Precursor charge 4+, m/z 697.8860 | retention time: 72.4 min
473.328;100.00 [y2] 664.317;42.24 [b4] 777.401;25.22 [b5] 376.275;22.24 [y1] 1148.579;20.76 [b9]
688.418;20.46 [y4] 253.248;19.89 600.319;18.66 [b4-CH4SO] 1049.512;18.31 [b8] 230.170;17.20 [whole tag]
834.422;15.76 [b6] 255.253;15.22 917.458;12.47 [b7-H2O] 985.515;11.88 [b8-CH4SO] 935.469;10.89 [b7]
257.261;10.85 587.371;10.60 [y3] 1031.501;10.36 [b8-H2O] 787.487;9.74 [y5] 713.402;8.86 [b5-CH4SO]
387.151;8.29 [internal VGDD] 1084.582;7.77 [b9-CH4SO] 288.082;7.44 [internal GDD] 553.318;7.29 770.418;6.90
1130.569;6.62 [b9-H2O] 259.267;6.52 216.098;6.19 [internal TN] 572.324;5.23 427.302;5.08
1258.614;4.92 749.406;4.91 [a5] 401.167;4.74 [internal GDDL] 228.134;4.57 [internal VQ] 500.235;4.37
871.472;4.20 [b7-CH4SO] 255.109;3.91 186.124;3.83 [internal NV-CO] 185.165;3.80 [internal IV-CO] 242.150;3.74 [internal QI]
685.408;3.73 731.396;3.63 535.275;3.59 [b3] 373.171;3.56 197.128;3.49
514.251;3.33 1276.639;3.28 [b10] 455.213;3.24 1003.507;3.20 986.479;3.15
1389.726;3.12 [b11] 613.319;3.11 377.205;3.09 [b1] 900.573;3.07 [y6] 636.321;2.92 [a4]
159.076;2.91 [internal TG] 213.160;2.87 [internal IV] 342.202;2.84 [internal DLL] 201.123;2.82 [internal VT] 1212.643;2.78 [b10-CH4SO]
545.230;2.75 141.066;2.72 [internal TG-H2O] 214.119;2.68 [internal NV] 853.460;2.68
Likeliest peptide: (+229.16)-M(+15.99)TGEIGTNVQIVGDDLLVTNPK(+229.16)
Match confidence: high
Alternative assignments: none
Calculated mass: 2787.5094 Da; Error: +2.0 ppm; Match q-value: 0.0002; Protein match: phosphopyruvate hydratase (KIW84_031434, A0A9D4XT24); Residues: 314-335

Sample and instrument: This one is from Lathyrus oleraceus subsp. oleraceus. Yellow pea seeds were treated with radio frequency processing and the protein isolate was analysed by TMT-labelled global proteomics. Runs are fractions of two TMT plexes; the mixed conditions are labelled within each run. The sample: material: seed protein isolate. Proteins were proteolysed with trypsin. The instrument in this experiment was Q Exactive.